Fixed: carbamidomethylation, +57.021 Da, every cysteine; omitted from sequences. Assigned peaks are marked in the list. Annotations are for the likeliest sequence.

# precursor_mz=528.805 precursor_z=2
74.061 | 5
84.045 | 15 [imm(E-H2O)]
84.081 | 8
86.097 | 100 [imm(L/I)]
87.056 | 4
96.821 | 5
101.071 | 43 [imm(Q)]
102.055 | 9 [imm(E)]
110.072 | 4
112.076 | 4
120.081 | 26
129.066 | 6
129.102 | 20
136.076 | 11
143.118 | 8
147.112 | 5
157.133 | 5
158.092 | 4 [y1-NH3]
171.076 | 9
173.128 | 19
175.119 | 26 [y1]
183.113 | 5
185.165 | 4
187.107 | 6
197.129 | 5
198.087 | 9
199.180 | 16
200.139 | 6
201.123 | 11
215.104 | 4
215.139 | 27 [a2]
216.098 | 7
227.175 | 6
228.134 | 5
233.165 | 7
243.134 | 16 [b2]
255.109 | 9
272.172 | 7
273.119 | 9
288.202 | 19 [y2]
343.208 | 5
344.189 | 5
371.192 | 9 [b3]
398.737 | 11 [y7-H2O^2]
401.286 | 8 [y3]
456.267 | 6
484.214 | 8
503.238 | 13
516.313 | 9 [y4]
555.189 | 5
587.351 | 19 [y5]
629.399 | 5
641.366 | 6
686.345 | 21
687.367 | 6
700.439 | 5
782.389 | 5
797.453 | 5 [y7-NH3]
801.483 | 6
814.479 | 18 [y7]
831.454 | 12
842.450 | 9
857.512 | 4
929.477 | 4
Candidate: LEQVADLIR
Estimated probability: 99%
PTMs: none
Chemical formula: C46H81N13O15
Monoisotopic mass: 1055.5975 Da
Matched intensity: 47%
Residues whose order the peaks leave open: L1-E2

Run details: The sample: organism: Synechococcus; treatment: uninfected. Enzyme: trypsin. Instrument: Q Exactive (fragmentation by HCD).